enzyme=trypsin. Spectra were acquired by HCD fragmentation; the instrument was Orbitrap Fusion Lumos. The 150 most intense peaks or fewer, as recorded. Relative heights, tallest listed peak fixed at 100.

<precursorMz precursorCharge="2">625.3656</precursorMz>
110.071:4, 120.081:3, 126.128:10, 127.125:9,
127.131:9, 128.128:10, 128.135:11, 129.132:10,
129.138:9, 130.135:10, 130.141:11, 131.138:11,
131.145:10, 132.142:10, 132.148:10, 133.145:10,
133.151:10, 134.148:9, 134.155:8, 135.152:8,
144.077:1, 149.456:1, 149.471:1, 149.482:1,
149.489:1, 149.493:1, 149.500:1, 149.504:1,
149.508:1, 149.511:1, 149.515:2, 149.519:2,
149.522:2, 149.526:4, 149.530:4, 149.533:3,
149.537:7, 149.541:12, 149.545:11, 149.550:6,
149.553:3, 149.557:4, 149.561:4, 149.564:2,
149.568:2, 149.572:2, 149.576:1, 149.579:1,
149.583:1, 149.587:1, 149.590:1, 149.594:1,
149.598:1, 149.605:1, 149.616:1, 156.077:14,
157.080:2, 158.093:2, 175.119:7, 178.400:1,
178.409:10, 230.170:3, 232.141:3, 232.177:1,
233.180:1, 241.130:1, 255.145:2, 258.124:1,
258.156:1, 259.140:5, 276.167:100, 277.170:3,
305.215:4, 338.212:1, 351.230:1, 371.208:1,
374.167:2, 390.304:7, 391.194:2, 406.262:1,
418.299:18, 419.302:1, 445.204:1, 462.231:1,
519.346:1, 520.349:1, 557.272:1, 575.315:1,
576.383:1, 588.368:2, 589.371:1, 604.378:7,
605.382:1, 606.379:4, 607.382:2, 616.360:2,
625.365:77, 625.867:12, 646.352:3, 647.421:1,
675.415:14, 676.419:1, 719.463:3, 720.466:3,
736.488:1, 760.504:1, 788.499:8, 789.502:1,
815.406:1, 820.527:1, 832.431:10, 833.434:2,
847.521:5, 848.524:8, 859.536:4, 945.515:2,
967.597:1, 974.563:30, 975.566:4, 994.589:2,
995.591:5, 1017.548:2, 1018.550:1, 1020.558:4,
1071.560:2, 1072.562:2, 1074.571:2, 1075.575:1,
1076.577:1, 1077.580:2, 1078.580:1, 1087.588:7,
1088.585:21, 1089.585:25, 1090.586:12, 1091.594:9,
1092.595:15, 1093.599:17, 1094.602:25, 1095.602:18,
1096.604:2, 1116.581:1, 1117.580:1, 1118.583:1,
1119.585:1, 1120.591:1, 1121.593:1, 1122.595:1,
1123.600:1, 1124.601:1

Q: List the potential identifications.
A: [TMTpro]-IWALADTR
P(correct): 99%
Competing matches: none found

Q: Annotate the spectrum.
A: y1 at 175.119 | y2 at 276.167 | y3 at 391.194 | y4 at 462.231 | y5 at 575.315 | y6 at 646.352 | y7 at 832.431 | b1 at 418.299 | b2 at 604.378 | b3 at 675.415 | b4 at 788.499 | b5 at 859.536 | b6 at 974.563 | y1-NH3 at 158.093 | y2-H2O at 258.156 | y2-NH3 at 259.140 | y3-NH3 at 374.167 | y4-NH3 at 445.204 | y7-NH3 at 815.406 | a1 at 390.304 | a2 at 576.383 | a3 at 647.421 | a4 at 760.504 | precursor-H2O^2+ at 616.360 | precursor^2+ at 625.365 | internal-WA at 258.124 | internal-WAL at 371.208 | whole tag at 305.215 | tag reporter at 126.128 | tag reporter at 127.125 | tag reporter at 127.131 | tag reporter at 128.128 | tag reporter at 128.135 | tag reporter at 129.132 | tag reporter at 129.138 | tag reporter at 130.135 | tag reporter at 130.141 | tag reporter at 131.138 | tag reporter at 131.145 | tag reporter at 132.142 | tag reporter at 132.148 | tag reporter at 133.145 | tag reporter at 133.151 | tag reporter at 134.148 | tag reporter at 134.155 | tag reporter at 135.152 | y2 isotope at 277.170 | b1 isotope at 419.302 | b2 isotope at 605.382 | precursor^2+ isotope at 625.867 | b3 isotope at 676.419 | b4 isotope at 789.502 | y7 isotope at 833.434 | b6 isotope at 975.566

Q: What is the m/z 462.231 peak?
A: m/z 462.231 represents y4, namely the last 4 residues (ADTR), charge 1+.

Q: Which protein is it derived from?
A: Epidermal growth factor receptor substrate 15-like 1 (EPS15L1, Q9UBC2), residues 316 to 323.

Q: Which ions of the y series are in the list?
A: y1, y2, y3, y4, y5, y6 and y7.